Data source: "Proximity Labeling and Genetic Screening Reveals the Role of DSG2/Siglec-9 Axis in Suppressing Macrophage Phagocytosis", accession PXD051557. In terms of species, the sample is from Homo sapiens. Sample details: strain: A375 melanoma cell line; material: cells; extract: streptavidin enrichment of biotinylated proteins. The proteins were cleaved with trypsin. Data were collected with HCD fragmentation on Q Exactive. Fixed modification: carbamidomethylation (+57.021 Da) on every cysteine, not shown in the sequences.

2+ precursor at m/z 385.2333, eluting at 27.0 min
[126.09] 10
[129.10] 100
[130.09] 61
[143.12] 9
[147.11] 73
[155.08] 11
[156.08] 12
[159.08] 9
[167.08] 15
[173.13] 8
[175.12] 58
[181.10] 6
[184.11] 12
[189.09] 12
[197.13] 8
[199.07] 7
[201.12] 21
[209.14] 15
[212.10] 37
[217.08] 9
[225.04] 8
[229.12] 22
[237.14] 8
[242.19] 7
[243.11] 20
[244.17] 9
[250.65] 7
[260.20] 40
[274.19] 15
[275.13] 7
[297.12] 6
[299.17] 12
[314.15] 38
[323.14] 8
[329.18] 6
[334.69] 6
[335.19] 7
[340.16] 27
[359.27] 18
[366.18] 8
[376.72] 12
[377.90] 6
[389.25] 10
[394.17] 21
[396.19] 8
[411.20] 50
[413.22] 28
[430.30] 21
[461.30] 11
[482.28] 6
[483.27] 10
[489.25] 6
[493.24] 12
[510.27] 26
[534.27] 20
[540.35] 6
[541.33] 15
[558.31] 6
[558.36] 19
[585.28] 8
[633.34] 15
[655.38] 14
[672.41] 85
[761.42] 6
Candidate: PNQAVLK
Conf.: confident, 99%
Other possibilities: none found
Mods: none | Chemical formula: C34H60N10O10 | Theoretical neutral mass: 768.4494 Da | Bonds covered: 6 of 6 | Source protein: Ephrin type-A receptor 2 (EPHA2, P29317) | Residues: 597-603 | Observed mass: 768.452 Da | Termini: one end was not made by the enzyme
Fragment matches: 147.11 is y1; 260.20 is y2; 359.27 is y3; 430.30 is y4; 558.36 is y5; 672.41 is y6; 212.10 is b2; 340.16 is b3; 411.20 is b4; 510.27 is b5; 129.10 is y1-H2O; 130.09 is y1-NH3; 242.19 is y2-H2O; 541.33 is y5-NH3; 655.38 is y6-NH3; 323.14 is b3-NH3; 394.17 is b4-NH3; 493.24 is b5-NH3; 184.11 is a2; 482.28 is a5; 376.72 is precursor-NH3²⁺; 243.11 is int(NQ); 299.17 is int(QAV); 314.15 is int(NQA); 413.22 is int(NQAV)